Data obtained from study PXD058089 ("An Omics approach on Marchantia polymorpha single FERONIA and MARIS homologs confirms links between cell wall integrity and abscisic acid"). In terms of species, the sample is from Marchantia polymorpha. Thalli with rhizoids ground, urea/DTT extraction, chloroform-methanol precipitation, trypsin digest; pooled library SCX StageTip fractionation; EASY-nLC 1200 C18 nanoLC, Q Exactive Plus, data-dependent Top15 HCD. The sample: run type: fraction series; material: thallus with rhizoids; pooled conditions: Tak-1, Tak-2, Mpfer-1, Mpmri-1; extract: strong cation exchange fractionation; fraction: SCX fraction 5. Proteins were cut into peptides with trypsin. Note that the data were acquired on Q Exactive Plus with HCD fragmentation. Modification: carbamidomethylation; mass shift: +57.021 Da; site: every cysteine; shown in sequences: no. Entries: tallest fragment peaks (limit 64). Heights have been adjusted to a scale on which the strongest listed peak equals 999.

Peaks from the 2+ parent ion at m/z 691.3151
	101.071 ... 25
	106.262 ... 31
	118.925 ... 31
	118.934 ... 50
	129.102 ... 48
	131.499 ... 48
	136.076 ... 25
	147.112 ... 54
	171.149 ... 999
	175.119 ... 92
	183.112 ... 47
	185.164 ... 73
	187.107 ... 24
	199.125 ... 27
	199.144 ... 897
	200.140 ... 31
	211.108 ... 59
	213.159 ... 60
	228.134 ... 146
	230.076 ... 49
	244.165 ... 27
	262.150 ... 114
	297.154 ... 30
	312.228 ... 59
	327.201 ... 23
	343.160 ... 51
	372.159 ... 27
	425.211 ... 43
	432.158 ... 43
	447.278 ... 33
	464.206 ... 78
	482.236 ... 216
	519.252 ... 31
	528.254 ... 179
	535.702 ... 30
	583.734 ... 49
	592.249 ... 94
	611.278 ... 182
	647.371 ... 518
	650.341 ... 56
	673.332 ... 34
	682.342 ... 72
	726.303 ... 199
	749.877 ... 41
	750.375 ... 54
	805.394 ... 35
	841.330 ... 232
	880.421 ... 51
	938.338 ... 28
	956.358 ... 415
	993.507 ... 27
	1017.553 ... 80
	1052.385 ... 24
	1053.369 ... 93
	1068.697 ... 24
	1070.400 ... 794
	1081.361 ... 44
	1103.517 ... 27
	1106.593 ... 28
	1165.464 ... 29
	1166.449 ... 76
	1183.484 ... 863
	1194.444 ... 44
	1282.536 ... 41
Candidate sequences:
1) VVLNDDDEGYSR (prob. 99%)
Precursor error: -0.1 ppm
Share of listed intensity explained: 74%
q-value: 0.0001
Source protein: RRM domain-containing protein (AXG93_3040s1350, A0A176VZU7)
Species: Marchantia polymorpha
Neutral mass: 1380.616 Da
Order not shown by the fragments: none
Fragment annotation:
* 175.119 = y1
* 262.150 = y2
* 425.211 = y3
* 482.236 = y4
* 611.278 = y5
* 726.303 = y6
* 841.330 = y7
* 956.358 = y8
* 1070.400 = y9
* 535.702 = y9++
* 1183.484 = y10
* 592.249 = y10++
* 199.144 = b2
* 312.228 = b3
* 938.338 = y8-H2O
* 1052.385 = y9-H2O
* 1053.369 = y9-NH3
* 1165.464 = y10-H2O
* 1166.449 = y10-NH3
* 583.734 = y10-NH3++
* 171.149 = a2
* 185.164 = VL-CO internal
* 200.140 = LN-CO internal
* 213.159 = VL internal
* 228.134 = LN internal
* 230.076 = ND internal
* 327.201 = VLN internal
* 343.160 = LND internal
* 136.076 = immonium Y